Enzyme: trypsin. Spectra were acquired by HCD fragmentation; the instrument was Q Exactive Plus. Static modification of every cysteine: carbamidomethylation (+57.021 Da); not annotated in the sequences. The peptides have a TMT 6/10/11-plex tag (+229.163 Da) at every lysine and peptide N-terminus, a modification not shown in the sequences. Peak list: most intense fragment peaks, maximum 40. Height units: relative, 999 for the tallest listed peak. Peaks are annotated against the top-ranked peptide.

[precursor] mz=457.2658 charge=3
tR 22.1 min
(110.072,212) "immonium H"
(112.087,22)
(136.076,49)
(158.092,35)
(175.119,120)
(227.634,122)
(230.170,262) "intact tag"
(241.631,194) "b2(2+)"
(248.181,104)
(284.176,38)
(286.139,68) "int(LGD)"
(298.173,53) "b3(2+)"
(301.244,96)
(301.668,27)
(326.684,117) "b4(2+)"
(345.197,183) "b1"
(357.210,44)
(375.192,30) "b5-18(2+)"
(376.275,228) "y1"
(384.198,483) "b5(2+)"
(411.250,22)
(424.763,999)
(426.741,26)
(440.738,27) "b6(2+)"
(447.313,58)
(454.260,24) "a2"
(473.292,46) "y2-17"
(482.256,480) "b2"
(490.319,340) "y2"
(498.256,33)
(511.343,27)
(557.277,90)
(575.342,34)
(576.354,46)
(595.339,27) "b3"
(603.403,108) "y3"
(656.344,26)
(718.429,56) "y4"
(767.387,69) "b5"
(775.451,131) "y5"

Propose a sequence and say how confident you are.
N[Deamidated]HLGDLNK
Confidence: 0.99
Close rivals: none

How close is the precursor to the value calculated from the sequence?
The calculated m/z comes out at 457.2662, for an error of -0.8 ppm.